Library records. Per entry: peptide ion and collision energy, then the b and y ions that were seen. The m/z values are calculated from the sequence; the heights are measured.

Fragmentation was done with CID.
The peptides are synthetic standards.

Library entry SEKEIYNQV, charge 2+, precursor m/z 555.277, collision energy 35
217.082 (9) (b2)
246.145 (9) (y2)
345.177 (6) (b3)
360.188 (24) (y3)
432.709 (9) (b7^2+)
474.219 (13) (b4)
496.738 (100) (b8^2+)
511.761 (1) (y8^2+)
523.251 (52) (y4)
587.304 (77) (b5)
636.335 (6) (y5)
750.367 (50) (b6)
765.378 (8) (y6)
864.410 (17) (b7)
893.473 (15) (y7)
992.468 (11) (b8)

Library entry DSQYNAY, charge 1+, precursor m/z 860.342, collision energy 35
331.125 (2) (b3)
494.188 (10) (b4)
530.225 (4) (y4)
608.231 (12) (b5)
658.283 (3) (y5)
679.268 (100) (b6)

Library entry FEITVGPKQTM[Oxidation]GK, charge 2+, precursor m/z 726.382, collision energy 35
277.118 (25) (b2)
351.170 (3) (y3)
390.202 (8) (b3)
431.726 (5) (y8^2+)
452.217 (5) (y4)
481.260 (6) (y9^2+)
491.250 (9) (b4)
500.777 (3) (b9^2+)
531.784 (26) (y10^2+)
580.276 (5) (y5)
588.326 (47) (y11^2+)
590.318 (6) (b5)
647.340 (3) (b6)
653.329 (8) (b12^2+)
708.371 (24) (y6)
805.424 (30) (y7)
862.445 (100) (y8)
872.488 (1) (b8)
961.514 (24) (y9)
1000.546 (5) (b9)
1062.561 (18) (y10)
1101.594 (3) (b10)
1175.645 (5) (y11)
1248.629 (5) (b11)
1305.651 (3) (b12)

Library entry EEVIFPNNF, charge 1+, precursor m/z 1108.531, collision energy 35
394.172 (1) (y3)
471.245 (1) (b4)
491.225 (100) (y4)
618.313 (6) (b5)
638.293 (47) (y5)
715.366 (2) (b6)
751.377 (11) (y6)
829.409 (2) (b7)
850.446 (5) (y7)
943.452 (10) (b8)

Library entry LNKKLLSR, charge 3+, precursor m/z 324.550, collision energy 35
131.579 (2) (y2^2+)
175.119 (7) (y1)
188.121 (2) (y3^2+)
228.134 (13) (b2)
242.666 (39) (b4^2+)
244.663 (16) (y4^2+)
262.151 (38) (y2)
299.208 (32) (b5^2+)
308.711 (12) (y5^2+)
356.229 (11) (b3)
372.758 (31) (y6^2+)
375.235 (54) (y3)
399.266 (1) (b7^2+)
429.780 (100) (y7^2+)
484.324 (14) (b4)
488.319 (21) (y4)
597.408 (4) (b5)
616.414 (9) (y5)

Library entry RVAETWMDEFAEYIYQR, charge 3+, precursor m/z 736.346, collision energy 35
303.178 (8) (y2)
371.698 (1) (y5^2+)
436.219 (1) (y6^2+)
456.257 (4) (b4)
466.241 (62) (y3)
471.738 (1) (y7^2+)
495.229 (1) (b8^2+)
545.272 (6) (y8^2+)
557.304 (3) (b5)
559.750 (4) (b9^2+)
579.325 (26) (y4)
609.793 (3) (y9^2+)
633.285 (20) (b10^2+)
667.307 (3) (y10^2+)
668.803 (29) (b11^2+)
742.388 (21) (y5)
743.383 (14) (b6)
814.856 (52) (b13^2+)
871.431 (100) (y6)
874.424 (6) (b7)
876.390 (3) (y13^2+)
942.468 (13) (y7)
952.930 (12) (b15^2+)
989.451 (4) (b8)
1016.959 (31) (b16^2+)
1025.964 (8) (y16^2+)
1089.536 (4) (y8)
1118.494 (7) (b9)
1265.562 (4) (b10)
1336.599 (2) (b11)
1465.642 (1) (b12)
1628.705 (1) (b13)

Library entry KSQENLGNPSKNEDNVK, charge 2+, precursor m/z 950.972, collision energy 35
360.224 (29) (y3)
467.235 (3) (y8^2+)
473.235 (11) (b4)
475.251 (11) (y4)
572.783 (3) (y10^2+)
587.278 (4) (b5)
601.294 (3) (y11^2+)
604.294 (12) (y5)
700.362 (26) (b6)
714.857 (3) (y13^2+)
718.337 (27) (y6)
757.384 (3) (b7)
771.363 (7) (b14^2+)
779.379 (3) (y14^2+)
828.385 (18) (b15^2+)
843.408 (10) (y15^2+)
846.432 (15) (y7)
871.427 (70) (b8)
877.919 (59) (b16^2+)
886.924 (95) (y16^2+)
933.464 (73) (y8)
968.480 (1) (b9)
1030.516 (100) (y9)
1055.512 (14) (b10)
1144.559 (12) (y10)
1183.607 (26) (b11)
1201.581 (41) (y11)
1297.650 (5) (b12)
1314.665 (8) (y12)
1426.692 (7) (b13)
1428.708 (15) (y13)
1541.719 (38) (b14)
1557.750 (3) (y14)
1655.762 (1) (b15)
1754.830 (3) (b16)

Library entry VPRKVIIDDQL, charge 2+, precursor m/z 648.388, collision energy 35
197.128 (4) (b2)
260.160 (12) (y2)
353.230 (2) (b3)
375.187 (9) (y3)
403.784 (3) (b7^2+)
461.298 (17) (b8^2+)
472.277 (12) (y8^2+)
481.325 (10) (b4)
490.214 (7) (y4)
518.811 (48) (b9^2+)
550.327 (5) (y9^2+)
580.393 (21) (b5)
582.840 (100) (b10^2+)
598.854 (20) (y10^2+)
603.298 (19) (y5)
693.477 (40) (b6)
716.383 (7) (y6)
806.561 (58) (b7)
815.451 (2) (y7)
921.588 (52) (b8)
943.546 (3) (y8)
1036.615 (54) (b9)
1099.647 (1) (y9)
1164.674 (1) (b10)

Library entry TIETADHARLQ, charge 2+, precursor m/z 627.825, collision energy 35
215.139 (6) (b2)
260.160 (1) (y2)
312.682 (7) (y5^2+)
344.182 (5) (b3)
370.196 (4) (y6^2+)
384.680 (3) (b7^2+)
405.714 (3) (y7^2+)
416.262 (11) (y3)
420.198 (1) (b8^2+)
445.229 (8) (b4)
456.238 (24) (y8^2+)
487.299 (58) (y4)
498.249 (21) (b9^2+)
516.266 (4) (b5)
520.760 (48) (y9^2+)
554.791 (100) (b10^2+)
577.302 (11) (y10^2+)
739.385 (22) (y6)
768.352 (29) (b7)
810.422 (19) (y7)
839.389 (12) (b8)
911.469 (20) (y8)
995.490 (6) (b9)
1040.512 (23) (y9)
1108.575 (33) (b10)

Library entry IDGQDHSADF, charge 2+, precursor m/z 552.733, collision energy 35
166.086 (7) (y1)
229.118 (17) (b2)
281.113 (14) (y2)
286.140 (5) (b3)
333.646 (2) (b6^2+)
346.138 (1) (y6^2+)
352.150 (1) (y3)
377.162 (3) (b7^2+)
410.167 (2) (y7^2+)
412.680 (4) (b8^2+)
414.198 (7) (b4)
438.678 (46) (y8^2+)
439.182 (100) (y4)
470.194 (90) (b9^2+)
496.191 (48) (y9^2+)
529.225 (67) (b5)
576.241 (7) (y5)
666.284 (11) (b6)
691.268 (10) (y6)
753.316 (3) (b7)
819.327 (2) (y7)
824.353 (31) (b8)
876.348 (40) (y8)
939.380 (38) (b9)
991.375 (9) (y9)